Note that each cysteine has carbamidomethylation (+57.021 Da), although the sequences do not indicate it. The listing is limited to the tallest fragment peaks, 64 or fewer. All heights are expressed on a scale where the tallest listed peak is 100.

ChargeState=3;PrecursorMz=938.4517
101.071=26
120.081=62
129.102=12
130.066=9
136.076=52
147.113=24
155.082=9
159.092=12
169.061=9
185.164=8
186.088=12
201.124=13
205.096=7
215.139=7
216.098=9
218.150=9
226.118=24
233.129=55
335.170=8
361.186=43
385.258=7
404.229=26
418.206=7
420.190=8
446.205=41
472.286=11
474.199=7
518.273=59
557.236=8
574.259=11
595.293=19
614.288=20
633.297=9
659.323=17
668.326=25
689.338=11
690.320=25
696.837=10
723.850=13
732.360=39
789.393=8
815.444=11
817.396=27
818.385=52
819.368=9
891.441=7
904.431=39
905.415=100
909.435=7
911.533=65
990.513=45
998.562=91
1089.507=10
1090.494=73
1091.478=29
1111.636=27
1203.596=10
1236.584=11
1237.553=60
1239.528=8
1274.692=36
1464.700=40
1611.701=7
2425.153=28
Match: AGPYGQIFRPDNFIFGQSGAGN[Deamidated]NWAK (confidence 80%)
Identified fragments: 101.071 a2, 120.081 immonium F, 129.102 y1-H2O, 136.076 immonium Y, 147.113 y1, 155.082 GP internal, 159.092 immonium W, 186.088 GQ internal, 201.124 y2-NH3, 205.096 FG internal, 216.098 QS internal, 218.150 y2, 226.118 b3, 404.229 y3, 418.206 a5, 420.190 FGQS internal, 446.205 b5, 474.199 PDNF internal, 518.273 y4, 557.236 b6-NH3, 574.259 b6, 633.297 y5, 690.320 y6, 723.850 b13-NH3++, 732.360 b13++, 817.396 b8-NH3, 818.385 y8, 905.415 y9, 990.513 b9, 1090.494 y11, 1237.553 y12, 2425.153 y22

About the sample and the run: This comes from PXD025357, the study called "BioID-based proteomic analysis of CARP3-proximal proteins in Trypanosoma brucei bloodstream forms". The sample derives from Trypanosoma brucei. Sample conditions: material: cells; time: bloodstream form. The peptides come from proteins digested with trypsin. Instrument | Q Exactive. The software merged each recognised isotope cluster into one peak at charge 1.